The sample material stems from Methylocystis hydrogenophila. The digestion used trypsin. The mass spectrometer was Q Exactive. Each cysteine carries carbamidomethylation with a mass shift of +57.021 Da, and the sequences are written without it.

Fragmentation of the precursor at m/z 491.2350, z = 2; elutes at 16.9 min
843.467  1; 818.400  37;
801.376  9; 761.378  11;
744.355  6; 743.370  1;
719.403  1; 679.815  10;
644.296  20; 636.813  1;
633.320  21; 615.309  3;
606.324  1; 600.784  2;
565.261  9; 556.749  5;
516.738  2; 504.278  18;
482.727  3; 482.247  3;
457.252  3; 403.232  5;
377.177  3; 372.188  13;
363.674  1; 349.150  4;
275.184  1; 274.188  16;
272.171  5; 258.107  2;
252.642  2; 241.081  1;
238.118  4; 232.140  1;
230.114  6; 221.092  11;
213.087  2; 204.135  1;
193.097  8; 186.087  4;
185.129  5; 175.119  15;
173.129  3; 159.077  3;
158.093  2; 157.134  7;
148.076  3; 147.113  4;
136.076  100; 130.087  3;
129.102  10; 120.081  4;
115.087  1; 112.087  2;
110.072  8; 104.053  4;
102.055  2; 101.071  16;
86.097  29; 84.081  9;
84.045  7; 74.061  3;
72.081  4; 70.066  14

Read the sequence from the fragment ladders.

With m/z 491.2350 and charge 2+, the precursor has a neutral mass of 980.455 Da.

y series, read from the C-terminus, starting from water plus a proton (19.018):
y1 175.119: +156.101 = R
y2 274.188: +99.069 = V
y3 403.232: +129.044 = E
y4 504.278: +101.046 = T
y5 633.320: +129.042 = E
y6 761.378: +128.058 = Q
y7 818.400: +57.022 = G
The gap from the last y ion to the whole peptide (MH+) is 163.06, which corresponds to Y

b series, read from the N-terminus, beginning at a proton (1.007):
b2 221.092: +220.085 = perhaps G + Y (order unknown)
b3 349.150: +128.058 = Q

Record: peptide YGQETEVR, matched; mass 980.456 Da, calculated.

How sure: very strong
Fragment assignments:
ion	m/z
y1	175.119
y2	274.188
y3	403.232
y4	504.278
y4 2+	252.642
y5	633.320
y6	761.378
y7	818.400
b2	221.092
b3	349.150
y1-NH3	158.093
y5-H2O	615.309
y6-H2O	743.370
y6-NH3	744.355
y6-H2O 2+	372.188
y7-NH3	801.376
a2	193.097
precursor-NH3 2+	482.727
int GQ	186.087
int QE-CO	230.114
int QE	258.107
immonium V	72.081
immonium T	74.061
immonium E-H2O	84.045
immonium Q	101.071
immonium E	102.055
immonium R-NH3	112.087
immonium Y	136.076